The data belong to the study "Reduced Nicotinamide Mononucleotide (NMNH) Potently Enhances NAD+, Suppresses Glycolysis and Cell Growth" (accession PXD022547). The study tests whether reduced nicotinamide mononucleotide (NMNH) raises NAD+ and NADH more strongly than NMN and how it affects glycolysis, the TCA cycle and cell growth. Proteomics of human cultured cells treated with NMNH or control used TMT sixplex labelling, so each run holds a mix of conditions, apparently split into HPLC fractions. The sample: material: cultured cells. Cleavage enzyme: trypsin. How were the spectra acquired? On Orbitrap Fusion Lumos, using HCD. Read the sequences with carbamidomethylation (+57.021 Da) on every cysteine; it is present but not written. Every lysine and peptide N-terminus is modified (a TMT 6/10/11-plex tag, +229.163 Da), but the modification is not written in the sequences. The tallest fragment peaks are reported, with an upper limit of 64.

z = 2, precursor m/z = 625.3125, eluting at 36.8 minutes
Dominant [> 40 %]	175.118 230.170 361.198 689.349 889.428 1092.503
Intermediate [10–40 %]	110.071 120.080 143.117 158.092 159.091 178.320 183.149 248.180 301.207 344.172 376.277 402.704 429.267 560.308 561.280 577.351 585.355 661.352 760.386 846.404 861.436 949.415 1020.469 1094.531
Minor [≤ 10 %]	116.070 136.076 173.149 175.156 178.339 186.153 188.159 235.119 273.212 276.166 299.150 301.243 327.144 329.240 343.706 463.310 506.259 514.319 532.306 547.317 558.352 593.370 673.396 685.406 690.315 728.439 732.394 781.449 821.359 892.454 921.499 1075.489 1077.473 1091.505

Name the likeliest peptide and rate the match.
AQMEAEWR (near certain)

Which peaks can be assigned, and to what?
158.092 y1-NH3, 159.091 imm W, 175.118 y1, 230.170 intact tag, 273.212 a1, 301.207 b1, 344.172 y2-NH3, 361.198 y2, 429.267 b2, 532.306 a3, 560.308 b3, 561.280 y4, 661.352 a4, 689.349 b4, 690.315 y5, 732.394 a5, 760.386 b5, 821.359 y6, 861.436 a6, 889.428 b6, 949.415 y7

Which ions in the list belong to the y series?
y1, y2, y4, y5, y6 and y7.

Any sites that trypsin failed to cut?
No site was missed.